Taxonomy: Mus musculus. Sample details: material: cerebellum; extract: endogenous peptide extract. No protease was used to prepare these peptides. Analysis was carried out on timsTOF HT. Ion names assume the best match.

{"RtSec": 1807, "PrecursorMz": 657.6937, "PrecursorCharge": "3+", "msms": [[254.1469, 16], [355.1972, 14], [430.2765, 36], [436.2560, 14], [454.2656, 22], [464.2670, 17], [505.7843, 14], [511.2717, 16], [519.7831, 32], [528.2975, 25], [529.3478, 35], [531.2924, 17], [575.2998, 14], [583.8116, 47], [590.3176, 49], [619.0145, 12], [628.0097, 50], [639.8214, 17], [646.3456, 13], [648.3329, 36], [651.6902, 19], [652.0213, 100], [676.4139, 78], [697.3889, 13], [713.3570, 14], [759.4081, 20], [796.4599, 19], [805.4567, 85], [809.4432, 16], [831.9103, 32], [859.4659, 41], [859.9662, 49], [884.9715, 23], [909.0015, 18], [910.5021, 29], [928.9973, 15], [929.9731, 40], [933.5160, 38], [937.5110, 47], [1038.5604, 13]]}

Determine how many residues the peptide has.
Peptide length = 18 residues.

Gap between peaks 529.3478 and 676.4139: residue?
The match is phenylalanine (F): gap 147.0661, residue mass 147.0684.

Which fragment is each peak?
ion	m/z
b3	254.1469
b4	355.1972
y4	430.2765
b5-H2O	436.2560
b5	454.2656
b10-NH3²⁺	511.2717
b10²⁺	519.7831
y5	529.3478
y9²⁺	531.2924
b11-NH3²⁺	575.2998
b11²⁺	583.8116
b12-NH3²⁺	639.8214
b12²⁺	648.3329
precursor-H2O³⁺	651.6902
precursor-NH3³⁺	652.0213
y6	676.4139
b7	697.3889
b13-NH3²⁺	713.3570
y13²⁺	759.4081
b8	796.4599
y7	805.4567
y15²⁺	859.4659
y15²⁺ M+1	859.9662
b16²⁺	884.9715
y16²⁺	909.0015
b9	910.5021
y17-NH3²⁺	928.9973
y8	933.5160
y17²⁺	937.5110
b10	1038.5604

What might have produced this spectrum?
PGVTVKDVNQQEFVRALA
Estimated confidence: confident

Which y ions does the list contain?
y4, y5, y6, y7, y8, y9, y13, y15, y16 and y17.

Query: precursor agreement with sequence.
The theoretical m/z is 657.6935, which gives an error of +0.4 ppm.

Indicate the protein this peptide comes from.
Small ribosomal subunit protein eS19 (Rps19, Q9CZX8), residues 2 to 19.

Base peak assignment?
m/z 652.0213 is assigned as precursor-NH3³⁺, that is, the whole peptide after loss of ammonia.